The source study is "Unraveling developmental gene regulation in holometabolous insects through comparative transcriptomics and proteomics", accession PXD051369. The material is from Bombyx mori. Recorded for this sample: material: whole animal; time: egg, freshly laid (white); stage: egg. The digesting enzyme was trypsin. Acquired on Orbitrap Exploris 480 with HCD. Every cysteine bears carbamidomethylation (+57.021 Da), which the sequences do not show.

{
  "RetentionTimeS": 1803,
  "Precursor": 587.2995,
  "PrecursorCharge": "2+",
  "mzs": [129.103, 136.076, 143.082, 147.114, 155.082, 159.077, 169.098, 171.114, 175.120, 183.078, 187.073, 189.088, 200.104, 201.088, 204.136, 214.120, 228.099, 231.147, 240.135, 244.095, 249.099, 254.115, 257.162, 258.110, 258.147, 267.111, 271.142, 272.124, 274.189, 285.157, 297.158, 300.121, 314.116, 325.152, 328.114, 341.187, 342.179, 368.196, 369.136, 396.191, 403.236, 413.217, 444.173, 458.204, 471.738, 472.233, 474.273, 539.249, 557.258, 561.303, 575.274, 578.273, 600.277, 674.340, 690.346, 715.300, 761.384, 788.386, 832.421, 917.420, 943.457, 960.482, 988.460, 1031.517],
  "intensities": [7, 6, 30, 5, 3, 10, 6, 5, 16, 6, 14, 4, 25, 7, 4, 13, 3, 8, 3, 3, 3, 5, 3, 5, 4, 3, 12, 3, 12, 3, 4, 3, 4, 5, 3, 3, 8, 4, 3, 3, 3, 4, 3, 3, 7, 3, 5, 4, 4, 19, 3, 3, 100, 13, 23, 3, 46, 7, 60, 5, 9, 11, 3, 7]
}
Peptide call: AAAQAAESAEVR, high
Chemical formula: C47H80N16O19 | Error: +5.0 ppm | Explained intensity: 58% | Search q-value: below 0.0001 | Neutral mass: 1172.584 Da
Labelled peaks: b2 at 143.082, internal SA at 159.077, y1 at 175.120, internal AE-H2O at 183.078, internal AQ at 200.104, internal AE at 201.088, b3 at 214.120, internal AAE-H2O at 254.115, y2-NH3 at 257.162, internal AAQ at 271.142, internal AAE at 272.124, y2 at 274.189, b4-NH3 at 325.152, b4 at 342.179, b5-NH3 at 396.191, y3 at 403.236, b5 at 413.217, y9-H2O^2+ at 471.738, y9-NH3^2+ at 472.233, y4 at 474.273, y5 at 561.303, y6 at 690.346, y7 at 761.384, y8 at 832.421, y9-NH3 at 943.457, y9 at 960.482, y10 at 1031.517
Further peaks fit a co-eluting peptide: DAAENPDDVTK [z=2] - y1 at 147.114, b2 at 187.073, b3 at 258.110, y6 at 674.340, y7 at 788.386, y9 at 988.460